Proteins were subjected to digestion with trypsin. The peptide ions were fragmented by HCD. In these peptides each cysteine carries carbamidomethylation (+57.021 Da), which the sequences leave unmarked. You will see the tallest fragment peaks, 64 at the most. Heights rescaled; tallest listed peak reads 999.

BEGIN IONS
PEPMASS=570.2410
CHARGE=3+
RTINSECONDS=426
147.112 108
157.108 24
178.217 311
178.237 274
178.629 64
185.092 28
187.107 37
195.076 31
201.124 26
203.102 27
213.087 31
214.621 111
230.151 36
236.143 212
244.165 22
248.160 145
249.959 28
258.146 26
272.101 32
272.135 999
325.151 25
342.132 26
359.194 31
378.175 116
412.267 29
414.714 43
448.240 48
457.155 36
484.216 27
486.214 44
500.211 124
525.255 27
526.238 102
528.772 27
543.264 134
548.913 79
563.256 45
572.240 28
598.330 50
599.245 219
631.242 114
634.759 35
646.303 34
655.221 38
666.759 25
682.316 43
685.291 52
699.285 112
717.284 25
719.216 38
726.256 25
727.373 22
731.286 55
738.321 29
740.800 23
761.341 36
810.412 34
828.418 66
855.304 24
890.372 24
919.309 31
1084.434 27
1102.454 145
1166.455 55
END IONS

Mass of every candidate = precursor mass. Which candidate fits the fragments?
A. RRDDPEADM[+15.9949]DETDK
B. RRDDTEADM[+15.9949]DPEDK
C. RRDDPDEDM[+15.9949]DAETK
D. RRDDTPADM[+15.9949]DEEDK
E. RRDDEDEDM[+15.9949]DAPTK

C fits best. Count the b and y ions that match: 7 for A, 6 for B, 13 for C, 6 for D and 8 for E.

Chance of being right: 0.99
Peak labels: y1 at 147.112 | b2^2+ at 157.108 | internal DP-CO at 185.092 | internal DP at 213.087 | b3^2+ at 214.621 | y2-H2O at 230.151 | y2 at 248.160 | b4^2+ at 272.135 | internal PDE at 342.132 | y3-H2O at 359.194 | b6^2+ at 378.175 | y4 at 448.240 | internal DPDE at 457.155 | internal RDDP at 484.216 | b8^2+ at 500.211 | b4-H2O at 525.255 | b4-NH3 at 526.238 | b4 at 543.264 | b10^2+ at 631.242 | y6-CH4SO at 646.303 | b11^2+ at 666.759 | internal PDEDM[+15.9949]D at 719.216 | b12^2+ at 731.286 | b6-NH3 at 738.321 | y8-CH4SO at 890.372 | y10-CH4SO at 1102.454 | y10 at 1166.455